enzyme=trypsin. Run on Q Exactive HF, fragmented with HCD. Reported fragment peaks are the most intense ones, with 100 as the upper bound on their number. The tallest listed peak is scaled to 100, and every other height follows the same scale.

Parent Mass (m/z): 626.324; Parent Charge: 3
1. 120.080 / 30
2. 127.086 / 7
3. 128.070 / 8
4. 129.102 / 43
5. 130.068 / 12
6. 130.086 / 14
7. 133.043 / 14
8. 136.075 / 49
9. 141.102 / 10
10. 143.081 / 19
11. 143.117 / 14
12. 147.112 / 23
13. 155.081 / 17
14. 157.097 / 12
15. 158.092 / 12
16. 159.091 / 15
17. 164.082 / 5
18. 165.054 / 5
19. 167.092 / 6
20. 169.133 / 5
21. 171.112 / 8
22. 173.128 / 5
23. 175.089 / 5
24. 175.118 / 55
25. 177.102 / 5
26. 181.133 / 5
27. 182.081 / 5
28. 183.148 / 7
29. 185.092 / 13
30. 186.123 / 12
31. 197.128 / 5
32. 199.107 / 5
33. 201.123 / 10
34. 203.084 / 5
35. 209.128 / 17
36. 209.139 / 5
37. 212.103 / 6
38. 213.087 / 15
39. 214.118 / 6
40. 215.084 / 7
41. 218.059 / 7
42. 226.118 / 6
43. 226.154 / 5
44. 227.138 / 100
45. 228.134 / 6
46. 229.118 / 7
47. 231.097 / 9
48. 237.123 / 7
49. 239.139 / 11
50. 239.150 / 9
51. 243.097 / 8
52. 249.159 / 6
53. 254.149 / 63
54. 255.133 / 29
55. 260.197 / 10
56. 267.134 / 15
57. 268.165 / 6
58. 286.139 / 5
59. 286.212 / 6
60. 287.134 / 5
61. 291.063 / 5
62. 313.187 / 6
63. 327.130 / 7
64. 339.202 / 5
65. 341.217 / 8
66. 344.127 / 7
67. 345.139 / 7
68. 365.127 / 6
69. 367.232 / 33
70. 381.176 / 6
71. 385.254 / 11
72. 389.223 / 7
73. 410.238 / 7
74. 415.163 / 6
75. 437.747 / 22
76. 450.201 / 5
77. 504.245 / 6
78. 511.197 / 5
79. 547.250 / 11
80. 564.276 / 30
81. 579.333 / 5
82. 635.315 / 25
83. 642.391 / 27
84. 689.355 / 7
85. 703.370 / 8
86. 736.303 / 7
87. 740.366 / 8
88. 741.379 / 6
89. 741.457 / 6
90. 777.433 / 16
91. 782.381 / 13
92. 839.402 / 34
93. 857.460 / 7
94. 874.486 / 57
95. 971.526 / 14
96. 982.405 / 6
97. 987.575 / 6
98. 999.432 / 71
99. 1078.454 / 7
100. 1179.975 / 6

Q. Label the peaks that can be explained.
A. y7 (874.486) | y1 (175.118) | y7(2+) (437.747) | b2 (143.081) | y6 (777.433) | y1-NH3 (158.092) | y3 (385.254) | b4 (345.139) | b4-H2O (327.130) | y7-NH3 (857.460) | y6(2+) (389.223) | y8 (987.575) | b3-H2O (212.103) | y4 (579.333)

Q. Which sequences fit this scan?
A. AASDIAMTELPPTH(+57.02)PIR
Match probability: 90%
Competing matches: n/a

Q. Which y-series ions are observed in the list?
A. y1, y3, y4, y6, y7 and y8.